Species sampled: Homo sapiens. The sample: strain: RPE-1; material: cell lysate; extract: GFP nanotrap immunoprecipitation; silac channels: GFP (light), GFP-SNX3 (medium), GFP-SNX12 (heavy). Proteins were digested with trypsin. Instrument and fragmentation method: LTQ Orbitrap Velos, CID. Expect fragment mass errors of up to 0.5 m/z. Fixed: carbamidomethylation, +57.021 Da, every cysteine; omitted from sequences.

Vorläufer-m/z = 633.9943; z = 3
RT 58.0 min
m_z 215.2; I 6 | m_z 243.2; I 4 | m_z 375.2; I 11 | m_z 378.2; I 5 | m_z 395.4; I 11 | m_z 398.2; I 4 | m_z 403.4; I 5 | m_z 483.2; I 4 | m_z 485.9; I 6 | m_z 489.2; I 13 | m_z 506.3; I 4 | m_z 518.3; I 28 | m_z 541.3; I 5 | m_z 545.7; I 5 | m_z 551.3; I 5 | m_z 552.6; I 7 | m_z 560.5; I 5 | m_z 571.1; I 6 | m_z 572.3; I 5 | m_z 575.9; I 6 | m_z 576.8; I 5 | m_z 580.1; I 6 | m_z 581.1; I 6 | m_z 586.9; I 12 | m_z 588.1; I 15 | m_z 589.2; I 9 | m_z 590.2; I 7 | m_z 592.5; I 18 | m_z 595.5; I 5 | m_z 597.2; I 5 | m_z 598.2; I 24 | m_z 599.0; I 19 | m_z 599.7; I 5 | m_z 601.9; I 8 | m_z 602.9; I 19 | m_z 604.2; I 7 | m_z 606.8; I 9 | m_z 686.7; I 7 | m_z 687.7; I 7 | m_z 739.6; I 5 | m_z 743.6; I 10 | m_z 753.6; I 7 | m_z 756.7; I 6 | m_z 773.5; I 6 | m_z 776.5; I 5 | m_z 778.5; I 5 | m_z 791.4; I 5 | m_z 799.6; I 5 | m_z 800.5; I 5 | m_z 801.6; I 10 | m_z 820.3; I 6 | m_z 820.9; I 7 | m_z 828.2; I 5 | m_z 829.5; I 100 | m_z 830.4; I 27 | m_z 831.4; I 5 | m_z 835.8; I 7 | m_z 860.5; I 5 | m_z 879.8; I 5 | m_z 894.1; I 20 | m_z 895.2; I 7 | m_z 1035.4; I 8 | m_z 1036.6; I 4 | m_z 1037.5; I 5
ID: LEGDLSLAHEDVAGK[Label:13C(6)15N(2)]DSK[Label:13C(6)15N(2)]
Confidence: 99%
Could also be: -
Modifications: a heavy SILAC label on K15 and a heavy SILAC label on K18
Precursor error: +2.9 ppm
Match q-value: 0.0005
Species: Homo sapiens
Order taken from the database: G3-D4, L5-L7, H9-K18
Ion assignments: 215.2 a2, 243.2 b2, 551.3 y10^2, 586.9 y11^2, 743.6 y14^2, 829.5 y16^2, 894.1 y17^2